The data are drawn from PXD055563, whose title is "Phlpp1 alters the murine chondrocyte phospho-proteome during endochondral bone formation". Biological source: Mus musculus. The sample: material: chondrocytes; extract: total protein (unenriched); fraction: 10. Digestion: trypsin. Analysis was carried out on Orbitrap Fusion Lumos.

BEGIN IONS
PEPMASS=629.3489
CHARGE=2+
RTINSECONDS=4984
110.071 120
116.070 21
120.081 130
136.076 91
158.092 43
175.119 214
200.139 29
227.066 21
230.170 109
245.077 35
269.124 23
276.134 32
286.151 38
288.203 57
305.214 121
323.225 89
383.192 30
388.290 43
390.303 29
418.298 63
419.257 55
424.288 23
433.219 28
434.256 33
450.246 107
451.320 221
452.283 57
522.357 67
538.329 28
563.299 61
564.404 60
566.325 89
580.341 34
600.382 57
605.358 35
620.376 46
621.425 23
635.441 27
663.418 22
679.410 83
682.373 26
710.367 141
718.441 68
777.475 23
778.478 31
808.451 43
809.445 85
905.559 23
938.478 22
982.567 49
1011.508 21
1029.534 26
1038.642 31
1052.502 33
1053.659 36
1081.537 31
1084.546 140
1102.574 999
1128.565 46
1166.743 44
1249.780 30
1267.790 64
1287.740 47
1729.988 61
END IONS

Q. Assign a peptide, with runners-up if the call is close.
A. [TMTpro]-NFLEFQR
Conf.: strong, 90%
Runners-up: -

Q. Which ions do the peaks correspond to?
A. 120.081 is Imm-F, 158.092 is y1-NH3, 175.119 is y1, 286.151 is y2-NH3, 305.214 is tag ion, 419.257 is b1, 433.219 is y3-NH3, 450.246 is y3, 538.329 is a2, 566.325 is b2, 679.410 is b3, 808.451 is b4

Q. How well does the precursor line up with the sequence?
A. Calc. m/z 629.3492, error -0.4 ppm.